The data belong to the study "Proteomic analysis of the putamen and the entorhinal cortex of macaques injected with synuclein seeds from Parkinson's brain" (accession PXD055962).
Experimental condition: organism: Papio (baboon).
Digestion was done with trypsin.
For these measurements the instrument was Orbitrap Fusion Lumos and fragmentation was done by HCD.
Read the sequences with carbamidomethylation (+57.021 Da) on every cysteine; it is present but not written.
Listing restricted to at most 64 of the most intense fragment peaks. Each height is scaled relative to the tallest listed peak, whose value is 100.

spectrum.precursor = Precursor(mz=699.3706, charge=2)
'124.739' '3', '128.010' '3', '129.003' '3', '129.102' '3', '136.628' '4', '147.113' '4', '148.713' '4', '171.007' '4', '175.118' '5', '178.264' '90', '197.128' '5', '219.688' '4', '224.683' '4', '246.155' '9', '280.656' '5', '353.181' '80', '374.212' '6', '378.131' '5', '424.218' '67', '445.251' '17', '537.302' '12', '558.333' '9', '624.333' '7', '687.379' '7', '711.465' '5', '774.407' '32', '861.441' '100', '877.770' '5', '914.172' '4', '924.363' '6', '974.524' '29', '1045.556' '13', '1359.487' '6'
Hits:
1) [Gln->pyro-Glu]-QLQALSSELAQAR (prob. 99%)
Modifications: cyclisation to pyroglutamate on the N-terminus | Elemental formula: C59H100N18O21 | Calculated mass: 1396.7310 Da | Matched intensity: 71% | Bonds covered: 10 of 12 | From protein: Radixin (RDX, A0A096MPS5) | Position in protein: 527-539 | Precursor neutral mass: 1396.727 Da
Peak annotations:
- 175.118: y1
- 197.128: a2
- 246.155: y2
- 353.181: b3
- 374.212: y3
- 424.218: b4
- 445.251: y4
- 537.302: b5
- 558.333: y5
- 624.333: b6
- 687.379: y6
- 774.407: y7
- 861.441: y8
- 974.524: y9
- 1045.556: y10